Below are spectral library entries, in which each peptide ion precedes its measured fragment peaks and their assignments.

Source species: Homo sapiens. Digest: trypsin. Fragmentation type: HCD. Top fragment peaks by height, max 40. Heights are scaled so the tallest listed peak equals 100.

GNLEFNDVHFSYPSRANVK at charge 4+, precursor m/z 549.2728
102.055 | 33 imm E
110.071 | 59 imm H
120.081 | 100 imm F
122.081 | 10
127.050 | 42
129.102 | 61 y1-H2O
130.086 | 43 y1-NH3
136.076 | 47 imm Y
147.113 | 58 y1
155.045 | 29 b2-NH3
172.071 | 75 b2
173.092 | 17
183.113 | 21
201.089 | 15
201.124 | 21
215.139 | 28 LE-CO internal
240.134 | 67
243.134 | 18 LE internal
260.197 | 22
285.132 | 10 HF internal
369.176 | 22
377.145 | 11 FND internal
545.608 | 20
584.807 | 25 y10++
594.300 | 34 y15+++
617.296 | 28
631.303 | 11
631.638 | 30
643.806 | 11
652.810 | 40
653.330 | 83 y11++
654.349 | 18
681.336 | 20
693.253 | 35
702.867 | 10 y12++
771.442 | 26 y7
817.406 | 20 y14++
817.900 | 30 y14++ 13C
1021.543 | 36 y9
1168.604 | 26 y10
Conf.: 99%

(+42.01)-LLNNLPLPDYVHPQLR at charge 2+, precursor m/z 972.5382
110.072 | 20 imm H
120.081 | 29
128.107 | 31 a1
129.102 | 19
136.075 | 22 imm Y
138.055 | 15
147.113 | 13
159.092 | 12
175.119 | 36 y1
183.149 | 19 LP-CO internal
199.181 | 12
210.026 | 14
211.144 | 15 LP internal
213.087 | 11 PD internal
223.180 | 11
226.119 | 10 PQ internal
227.102 | 10
227.175 | 11
229.093 | 19 NN internal
241.191 | 28 a2
251.175 | 28 b2-H2O
269.186 | 20 b2
284.124 | 12
337.116 | 11
342.176 | 12 LNN internal
365.112 | 12
383.229 | 23 b3
480.245 | 15 b4-NH3
497.271 | 30 b4
503.247 | 10
513.315 | 46 y4
538.258 | 10
562.796 | 17 y9++
610.355 | 27 b5
650.376 | 21 y5
686.376 | 10
879.383 | 23
912.507 | 35 y7
1124.589 | 37 y9
1334.721 | 100 y11
Conf.: 99%